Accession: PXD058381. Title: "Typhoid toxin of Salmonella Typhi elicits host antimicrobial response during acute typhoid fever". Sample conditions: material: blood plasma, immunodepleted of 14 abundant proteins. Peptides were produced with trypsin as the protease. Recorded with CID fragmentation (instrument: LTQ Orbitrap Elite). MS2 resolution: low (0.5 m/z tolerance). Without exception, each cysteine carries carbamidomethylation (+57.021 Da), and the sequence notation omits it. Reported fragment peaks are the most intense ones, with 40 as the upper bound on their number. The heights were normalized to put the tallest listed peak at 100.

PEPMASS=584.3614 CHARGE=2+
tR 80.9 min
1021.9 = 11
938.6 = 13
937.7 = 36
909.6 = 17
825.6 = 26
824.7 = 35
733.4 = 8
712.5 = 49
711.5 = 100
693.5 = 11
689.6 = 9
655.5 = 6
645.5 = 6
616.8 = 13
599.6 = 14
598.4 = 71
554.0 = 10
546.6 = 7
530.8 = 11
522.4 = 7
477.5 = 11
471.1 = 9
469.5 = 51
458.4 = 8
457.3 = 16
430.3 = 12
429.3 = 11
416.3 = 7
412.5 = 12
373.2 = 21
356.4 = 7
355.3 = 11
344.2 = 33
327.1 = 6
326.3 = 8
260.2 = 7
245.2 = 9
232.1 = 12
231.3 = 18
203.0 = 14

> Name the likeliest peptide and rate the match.
MVLILPKPEK (prob. 0.99)

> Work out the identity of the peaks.
y3 +PEK (373.2), y5 +PK (598.4), y6 +L (711.5), y7 +I (824.7), y8 +L (937.7), y8^2+ (469.5), b2 +MV (231.3), b3 +L (344.2), b4 +I (457.3), b9 (1021.9), y3-H2O (355.3), y6-H2O (693.5), b3-H2O (326.3), a2 (203.0), a4 (429.3), y5 isotope (599.6), y6 isotope (712.5), y8 isotope (938.6)

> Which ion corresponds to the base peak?
At m/z 711.5 the ion is y6, which denotes the last 6 residues (LPKPEK), charge 1+.

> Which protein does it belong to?
Antithrombin-III (SERPINC1, P01008), residues 313 to 322.

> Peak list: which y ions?
y3, y5, y6, y7 and y8.